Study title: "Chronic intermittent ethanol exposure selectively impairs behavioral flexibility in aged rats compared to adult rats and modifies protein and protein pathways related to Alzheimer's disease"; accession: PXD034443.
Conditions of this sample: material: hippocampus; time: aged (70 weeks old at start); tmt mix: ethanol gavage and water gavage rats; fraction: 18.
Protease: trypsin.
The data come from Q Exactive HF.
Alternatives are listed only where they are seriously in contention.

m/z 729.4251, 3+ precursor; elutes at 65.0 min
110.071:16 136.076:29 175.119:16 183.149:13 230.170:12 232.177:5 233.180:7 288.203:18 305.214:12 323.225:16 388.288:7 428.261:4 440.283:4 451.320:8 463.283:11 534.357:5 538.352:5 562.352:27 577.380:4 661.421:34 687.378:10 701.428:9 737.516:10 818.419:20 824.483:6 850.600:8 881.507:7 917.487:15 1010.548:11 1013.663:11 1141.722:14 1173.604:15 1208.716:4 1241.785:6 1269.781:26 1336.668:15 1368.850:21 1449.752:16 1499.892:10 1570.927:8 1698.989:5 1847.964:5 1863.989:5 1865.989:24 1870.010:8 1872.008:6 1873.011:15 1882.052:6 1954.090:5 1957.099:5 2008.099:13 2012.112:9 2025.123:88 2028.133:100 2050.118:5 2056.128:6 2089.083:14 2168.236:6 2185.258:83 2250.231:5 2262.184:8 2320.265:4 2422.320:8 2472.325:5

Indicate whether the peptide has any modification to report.
Affirmative: a TMTpro tag on the N-terminus and a TMTpro tag on K1.

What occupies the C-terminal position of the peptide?
Arginine, R.

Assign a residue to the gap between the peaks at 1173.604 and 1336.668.
Delta = 163.064; match: tyrosine (Y) (residue mass 163.063).

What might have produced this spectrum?
1) (tmtpro)-K(tmtpro)LYQQVMAQAELR, 0.99

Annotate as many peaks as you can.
{"136.076": "immonium Y", "175.119": "y1", "288.203": "y2", "305.214": "intact tag", "687.378": "y6", "737.516": "b1", "818.419": "y7", "850.600": "b2", "917.487": "y8", "1013.663": "b3", "1141.722": "b4", "1173.604": "y10", "1241.785": "a5", "1269.781": "b5", "1336.668": "y11", "1368.850": "b6", "1449.752": "y12", "1499.892": "b7", "1570.927": "b8", "1698.989": "b9", "1882.052": "b11-NH3"}